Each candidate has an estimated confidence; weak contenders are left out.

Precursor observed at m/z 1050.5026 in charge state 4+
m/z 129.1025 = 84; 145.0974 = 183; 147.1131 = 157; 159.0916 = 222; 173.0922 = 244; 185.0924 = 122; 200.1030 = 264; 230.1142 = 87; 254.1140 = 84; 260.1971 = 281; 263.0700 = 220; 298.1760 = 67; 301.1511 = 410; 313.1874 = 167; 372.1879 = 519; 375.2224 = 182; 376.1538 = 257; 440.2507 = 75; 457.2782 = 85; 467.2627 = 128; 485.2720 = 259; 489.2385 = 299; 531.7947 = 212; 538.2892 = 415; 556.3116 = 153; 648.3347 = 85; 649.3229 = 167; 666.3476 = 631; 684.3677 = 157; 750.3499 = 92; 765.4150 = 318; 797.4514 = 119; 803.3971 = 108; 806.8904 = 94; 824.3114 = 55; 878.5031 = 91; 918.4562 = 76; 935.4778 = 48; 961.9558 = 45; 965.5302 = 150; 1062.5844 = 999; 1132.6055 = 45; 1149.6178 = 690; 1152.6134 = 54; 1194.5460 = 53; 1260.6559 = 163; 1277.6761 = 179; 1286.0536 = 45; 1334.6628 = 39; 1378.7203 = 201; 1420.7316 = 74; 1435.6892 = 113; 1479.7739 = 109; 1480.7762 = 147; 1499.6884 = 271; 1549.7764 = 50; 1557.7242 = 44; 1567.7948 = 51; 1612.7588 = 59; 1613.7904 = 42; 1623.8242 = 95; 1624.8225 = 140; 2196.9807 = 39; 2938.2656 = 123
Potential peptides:
- TAQALAQLAAQHSQSGSTTTSSWDM[Oxidation]GSTTQSPSLVQYDLK 98%
Mods: oxidation on M25; Error: +1.2 ppm; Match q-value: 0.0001; Order taken from the database: T1-A2, A9-M25, G26-S27
What each peak is: y1 147.1131, y2 260.1971, y3 375.2224, y4 538.2892, y5 666.3476, y6 765.4150, y7 878.5031, y8 965.5302, y9 1062.5844, y9^2+ 531.7947, y10 1149.6178, y11 1277.6761, y12 1378.7203, y13 1479.7739, y15 1623.8242, b2 173.0922, b3 301.1511, b4 372.1879, b5 485.2720, b6 556.3116, b7 684.3677, b8 797.4514, y1-H2O 129.1025, y5-H2O 648.3347, y5-NH3 649.3229, y11-NH3 1260.6559, y14-NH3 1549.7764, b5-H2O 467.2627, b19-NH3^2+ 918.4562, a2 145.0974, a5 457.2782, int SP 185.0924, int AQ 200.1030, int TQ 230.1142, int DM[Oxidation] 263.0700, int PSL 298.1760, int QAL 313.1874, immonium W 159.0916, y13 isotope 1480.7762, y15 isotope 1624.8225

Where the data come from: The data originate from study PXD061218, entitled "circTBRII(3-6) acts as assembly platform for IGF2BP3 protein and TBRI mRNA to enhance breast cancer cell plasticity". Sample source (organism): Homo sapiens. Proteolysis was carried out with trypsin. Setup: Orbitrap Exploris 480, HCD.